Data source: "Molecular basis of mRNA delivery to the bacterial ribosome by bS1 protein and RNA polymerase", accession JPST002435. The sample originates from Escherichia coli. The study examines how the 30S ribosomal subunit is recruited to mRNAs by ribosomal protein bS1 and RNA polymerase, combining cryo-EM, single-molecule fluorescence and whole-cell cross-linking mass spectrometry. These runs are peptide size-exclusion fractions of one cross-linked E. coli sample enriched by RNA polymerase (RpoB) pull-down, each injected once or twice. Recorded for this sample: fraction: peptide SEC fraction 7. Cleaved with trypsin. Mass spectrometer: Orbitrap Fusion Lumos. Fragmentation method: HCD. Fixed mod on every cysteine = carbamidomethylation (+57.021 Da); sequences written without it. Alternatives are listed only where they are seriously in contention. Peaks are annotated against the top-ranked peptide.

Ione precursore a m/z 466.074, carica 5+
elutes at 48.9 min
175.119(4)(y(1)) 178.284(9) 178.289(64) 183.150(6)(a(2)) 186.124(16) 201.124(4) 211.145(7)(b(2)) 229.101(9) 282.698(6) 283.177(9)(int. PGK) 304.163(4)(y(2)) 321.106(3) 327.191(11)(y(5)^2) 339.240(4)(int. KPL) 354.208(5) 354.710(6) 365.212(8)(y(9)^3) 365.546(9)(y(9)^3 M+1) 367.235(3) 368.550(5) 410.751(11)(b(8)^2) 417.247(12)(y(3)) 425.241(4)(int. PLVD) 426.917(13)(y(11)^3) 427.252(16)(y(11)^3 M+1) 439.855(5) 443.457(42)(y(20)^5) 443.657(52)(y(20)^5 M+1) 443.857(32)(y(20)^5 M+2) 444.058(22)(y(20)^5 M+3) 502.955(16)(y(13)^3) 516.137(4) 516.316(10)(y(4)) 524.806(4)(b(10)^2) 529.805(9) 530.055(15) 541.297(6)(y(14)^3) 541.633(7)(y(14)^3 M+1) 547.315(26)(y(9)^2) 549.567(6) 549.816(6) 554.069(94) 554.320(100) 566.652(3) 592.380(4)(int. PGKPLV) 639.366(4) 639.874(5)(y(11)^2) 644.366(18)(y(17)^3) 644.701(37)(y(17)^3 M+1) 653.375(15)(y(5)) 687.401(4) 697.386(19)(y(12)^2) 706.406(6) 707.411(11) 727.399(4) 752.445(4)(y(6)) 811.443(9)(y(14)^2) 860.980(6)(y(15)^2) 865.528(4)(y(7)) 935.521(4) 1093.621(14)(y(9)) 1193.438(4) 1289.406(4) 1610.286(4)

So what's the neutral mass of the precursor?
Mass (neutral) 2325.334 Da, computed as (m/z − 1.00728) × 5.

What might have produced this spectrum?
LPGKPLVDIN(+0.98)GKPMIVHVLER
P(correct): 99%